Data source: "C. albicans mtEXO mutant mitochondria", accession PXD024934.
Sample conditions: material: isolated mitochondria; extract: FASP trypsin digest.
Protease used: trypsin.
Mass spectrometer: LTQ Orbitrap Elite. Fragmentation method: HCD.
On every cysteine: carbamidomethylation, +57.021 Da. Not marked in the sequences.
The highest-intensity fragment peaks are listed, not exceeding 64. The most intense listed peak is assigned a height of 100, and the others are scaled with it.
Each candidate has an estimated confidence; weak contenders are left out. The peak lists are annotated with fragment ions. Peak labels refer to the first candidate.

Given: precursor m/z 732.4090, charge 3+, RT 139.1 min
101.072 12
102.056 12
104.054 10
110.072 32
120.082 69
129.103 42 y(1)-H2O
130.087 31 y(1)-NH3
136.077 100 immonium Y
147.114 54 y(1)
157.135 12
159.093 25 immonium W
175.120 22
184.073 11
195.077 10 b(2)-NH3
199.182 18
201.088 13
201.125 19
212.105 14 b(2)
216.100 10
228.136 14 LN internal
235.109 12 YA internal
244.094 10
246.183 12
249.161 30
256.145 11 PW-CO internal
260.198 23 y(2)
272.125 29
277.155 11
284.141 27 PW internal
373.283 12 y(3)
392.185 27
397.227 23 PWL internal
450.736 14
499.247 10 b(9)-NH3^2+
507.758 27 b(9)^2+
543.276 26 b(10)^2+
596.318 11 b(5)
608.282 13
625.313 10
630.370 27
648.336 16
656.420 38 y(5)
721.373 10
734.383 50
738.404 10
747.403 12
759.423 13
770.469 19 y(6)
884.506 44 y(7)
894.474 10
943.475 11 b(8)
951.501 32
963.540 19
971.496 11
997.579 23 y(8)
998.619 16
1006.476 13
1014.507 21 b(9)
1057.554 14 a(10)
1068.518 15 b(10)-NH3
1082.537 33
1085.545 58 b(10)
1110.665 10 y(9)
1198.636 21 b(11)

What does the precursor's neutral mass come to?
Result 2194.205 Da; calc: (m/z − 1.00728) × 3.

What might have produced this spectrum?
  NPDLRPSYAALLNNPWLIK, firm, 99%